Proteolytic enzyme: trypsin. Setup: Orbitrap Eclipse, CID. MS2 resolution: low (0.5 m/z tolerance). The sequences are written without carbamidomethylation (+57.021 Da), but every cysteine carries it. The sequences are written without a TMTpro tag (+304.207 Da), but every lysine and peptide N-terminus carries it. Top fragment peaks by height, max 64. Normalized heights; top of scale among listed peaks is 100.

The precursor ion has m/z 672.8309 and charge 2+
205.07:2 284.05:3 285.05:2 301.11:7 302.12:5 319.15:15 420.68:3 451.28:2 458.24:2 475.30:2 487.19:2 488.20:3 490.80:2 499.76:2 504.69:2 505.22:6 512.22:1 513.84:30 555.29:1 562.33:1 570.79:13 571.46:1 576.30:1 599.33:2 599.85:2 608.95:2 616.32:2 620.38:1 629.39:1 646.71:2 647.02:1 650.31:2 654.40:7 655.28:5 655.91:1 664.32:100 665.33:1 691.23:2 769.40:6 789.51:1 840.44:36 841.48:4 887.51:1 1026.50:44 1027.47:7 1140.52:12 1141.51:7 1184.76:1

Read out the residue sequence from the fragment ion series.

The precursor at m/z 672.8309, charge 2+, has a neutral mass of 1343.647 Da.

y series, C-terminal end first, starting from the mass of water plus a proton (19.018):
y1 205.07: +186.05 = W
y2 319.15: +114.08 = N
y3 505.22: +186.07 = W
Intact peptide (MH+) less the final y ion: 839.43 = a stretch that the mass alone does not identify

Beginning at a proton (1.007), read the b ions from the N-terminus:
b? 654.40: +653.39 = a gap that could be W + Y, after taking off the terminal +304.21
b? 769.40: +115.00 = D
b? 840.44: +71.04 = A
b? 1026.50: +186.06 = W
b? 1140.52: +114.02 = N
The last b ion falls 186.12 short of MH+ minus water, which corresponds to W

Sequence with mass gaps: [653.39]DAWNW.

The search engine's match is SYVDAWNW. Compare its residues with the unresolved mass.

653.39 = (+304.21)-SYV (calculated 653.371)
The whole peptide comes to 1343.647 Da, against 1343.647 measured.

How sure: 99%
Peak annotations: 205.07 [y1+], 301.11 [y2-H2O+], 319.15 [y2+], 488.20 [y3-NH3+], 505.22 [y3+], 654.40 [b3+], 664.32 [precursor-H2O++], 769.40 [b4+], 840.44 [b5+], 841.48 [b5+ isotope], 1026.50 [b6+], 1027.47 [b6+ isotope], 1140.52 [b7+], 1141.51 [b7+ isotope]